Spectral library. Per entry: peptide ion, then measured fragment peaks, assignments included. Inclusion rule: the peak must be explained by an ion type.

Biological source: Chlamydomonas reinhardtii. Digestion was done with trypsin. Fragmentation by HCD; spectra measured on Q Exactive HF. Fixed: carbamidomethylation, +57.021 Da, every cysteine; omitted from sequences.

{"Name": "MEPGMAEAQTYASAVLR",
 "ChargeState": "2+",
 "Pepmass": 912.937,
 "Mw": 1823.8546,
 "data": [[127.086, 16, "int PG-CO"], [136.076, 17, "imm(Y)"], [155.081, 100, "int PG"], [158.092, 11, "y1-NH3"], [171.113, 6, "int AV"], [172.108, 16, "int AQ-CO"], [175.088, 6, "int MA-CO"], [175.119, 52, "y1"], [189.068, 7, "int GM"], [200.103, 7, "int AQ"], [201.087, 16, "int AE"], [203.085, 9, "int MA"], [212.102, 12, "int QT-H2O"], [230.112, 6, "int QT"], [233.095, 14, "a2"], [260.105, 8, "int GMA"], [261.090, 21, "b2"], [271.175, 7, "y2-NH3"], [272.125, 10, "int AEA"], [286.122, 51, "int PGM"], [288.202, 7, "y2"], [357.158, 19, "int PGMA"], [387.266, 5, "y3"], [458.308, 9, "y4"], [486.201, 16, "int PGMAE"], [545.338, 9, "y5"], [616.380, 17, "y6"], [779.435, 21, "y7"], [880.490, 36, "y8"], [991.526, 10, "y9-NH3"], [1008.545, 35, "y9"], [1079.585, 47, "y10"], [1208.632, 42, "y11"], [1279.664, 33, "y12"], [1467.720, 14, "y14"], [1468.717, 15, "y14 isotope"]]}
Certainty: near certain, 99%

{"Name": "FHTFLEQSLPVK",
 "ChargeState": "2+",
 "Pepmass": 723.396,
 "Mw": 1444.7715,
 "data": [[101.071, 16, "imm(Q)"], [102.055, 5, "imm(E)"], [110.072, 100, "imm(H)"], [120.081, 20, "imm(F)"], [129.102, 34, "y1-H2O"], [130.086, 25, "y1-NH3"], [147.113, 41, "y1"], [169.134, 24, "int PV-CO"], [183.149, 5, "int LP-CO"], [197.129, 16, "int PV"], [211.143, 4, "int LP"], [221.104, 4, "int HT-H2O"], [221.128, 5, "int TF-CO"], [239.114, 11, "int HT"], [243.134, 5, "int LE"], [246.181, 12, "y2"], [249.124, 8, "int TF"], [257.140, 21, "a2"], [285.134, 86, "b2"], [343.233, 37, "y3"], [368.173, 11, "b3-H2O"], [386.183, 11, "b3"], [543.351, 4, "y5"]]}
Certainty: near certain, 99%

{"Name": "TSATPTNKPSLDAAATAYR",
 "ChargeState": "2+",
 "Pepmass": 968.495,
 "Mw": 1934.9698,
 "data": [[159.076, 5, "int SA"], [161.092, 6, "a2"], [171.077, 25, "b2-H2O"], [171.113, 6, "int TP-CO"], [173.092, 8, "int AT"], [175.119, 19, "y1"], [181.098, 8, "int TP-H2O"], [189.087, 16, "b2"], [199.108, 12, "int TP"], [207.113, 8, "int AY-CO"], [216.098, 4, "int TN"], [235.107, 8, "int AY"], [242.113, 36, "b3-H2O"], [243.146, 23, "int NK"], [260.122, 15, "b3"], [295.140, 10, "int PTN-H2O"], [313.151, 9, "int PTN"], [321.156, 5, "y2-NH3"], [343.162, 7, "b4-H2O"], [361.172, 5, "b4"], [441.245, 11, "int PTNK"], [510.265, 6, "y4"], [723.382, 30, "y7"], [779.902, 4, "y15-NH3 2+"], [838.409, 11, "y8"], [1038.522, 8, "y10"], [1117.575, 8, "y11-H2O"], [1135.573, 100, "y11"], [1263.670, 9, "y12"], [1377.706, 6, "y13"], [1558.776, 7, "y15-NH3"], [1575.820, 20, "y15"]]}
Certainty: near certain, 99%